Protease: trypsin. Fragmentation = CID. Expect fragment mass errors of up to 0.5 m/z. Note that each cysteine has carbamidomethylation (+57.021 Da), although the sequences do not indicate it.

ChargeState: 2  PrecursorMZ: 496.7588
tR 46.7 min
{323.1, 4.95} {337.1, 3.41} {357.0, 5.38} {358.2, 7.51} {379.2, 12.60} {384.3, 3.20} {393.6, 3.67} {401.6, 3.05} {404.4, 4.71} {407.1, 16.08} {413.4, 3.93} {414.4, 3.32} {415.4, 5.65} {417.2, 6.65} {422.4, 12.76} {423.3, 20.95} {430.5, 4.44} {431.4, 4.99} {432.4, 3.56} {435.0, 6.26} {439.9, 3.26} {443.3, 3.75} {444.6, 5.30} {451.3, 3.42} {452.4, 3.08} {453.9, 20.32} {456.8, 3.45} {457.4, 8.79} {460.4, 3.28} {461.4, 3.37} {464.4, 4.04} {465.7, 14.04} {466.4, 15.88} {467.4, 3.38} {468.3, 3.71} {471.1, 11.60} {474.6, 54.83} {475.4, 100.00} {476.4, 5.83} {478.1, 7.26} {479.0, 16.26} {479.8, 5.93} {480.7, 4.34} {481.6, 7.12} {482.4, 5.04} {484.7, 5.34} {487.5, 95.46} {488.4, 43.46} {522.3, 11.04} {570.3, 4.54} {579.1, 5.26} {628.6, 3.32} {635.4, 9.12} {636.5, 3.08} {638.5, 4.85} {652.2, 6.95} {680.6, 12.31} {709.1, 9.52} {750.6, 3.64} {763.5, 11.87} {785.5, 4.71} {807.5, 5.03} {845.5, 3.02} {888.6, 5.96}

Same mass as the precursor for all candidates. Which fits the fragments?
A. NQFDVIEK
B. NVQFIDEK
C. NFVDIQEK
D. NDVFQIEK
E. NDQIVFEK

Option E. The counts of b and y ions that match are 3 for A, 1 for B, 3 for C, 3 for D and 8 for E.

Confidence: probable
Fragment assignments:
487.5,parent-H2O^2
423.3,y3
763.5,y6
522.3,y4
635.4,y5
358.2,b3
570.3,b5
636.5,y5 M+1